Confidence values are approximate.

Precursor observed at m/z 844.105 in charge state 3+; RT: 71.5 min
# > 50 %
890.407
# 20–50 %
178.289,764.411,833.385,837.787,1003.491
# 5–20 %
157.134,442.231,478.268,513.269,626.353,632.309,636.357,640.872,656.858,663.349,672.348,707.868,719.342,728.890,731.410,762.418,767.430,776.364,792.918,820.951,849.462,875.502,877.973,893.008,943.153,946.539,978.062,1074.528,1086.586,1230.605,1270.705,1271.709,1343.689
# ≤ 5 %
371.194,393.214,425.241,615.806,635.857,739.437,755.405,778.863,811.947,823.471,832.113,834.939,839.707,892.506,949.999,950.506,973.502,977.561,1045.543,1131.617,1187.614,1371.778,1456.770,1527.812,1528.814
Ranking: {"GAELAN[Deamidated]SFKPDVIIALGGGSPMDAAK": "fair, 80%", "none of these": "speculative, 20%"}
Neutral mass: 2529.293 Da
Fragment annotation: 890.407 (y10) | 833.385 (y9) | 764.411 (b15^2) | 1003.491 (y11) | 663.349 (b13-18^2) | 632.309 (y6) | 1343.689 (b13) | 820.951 (b16^2) | 1074.528 (y12) | 776.364 (y8) | 728.890 (b14^2) | 442.231 (b5) | 849.462 (b17^2) | 672.348 (b13^2) | 1230.605 (b12) | 719.342 (y7) | 877.973 (b18^2) | 950.506 (b20^2+i) | 371.194 (b4) | 1456.770 (b14) | 811.947 (b16-18^2) | 615.806 (b12^2) | 1528.814 (b15+i) | 755.405 (b15-18^2) | 949.999 (b20^2) | 425.241 (internal-PDVI) | 1187.614 (y13) | 1527.812 (b15)

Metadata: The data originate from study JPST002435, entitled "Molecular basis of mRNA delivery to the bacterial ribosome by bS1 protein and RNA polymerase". Biological source: Escherichia coli. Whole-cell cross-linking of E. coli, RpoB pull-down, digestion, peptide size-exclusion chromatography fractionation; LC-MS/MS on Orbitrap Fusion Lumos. The sample: fraction: peptide SEC fraction 7. Peptides were generated by digestion with trypsin. Spectra were recorded on Orbitrap Fusion Lumos using HCD fragmentation.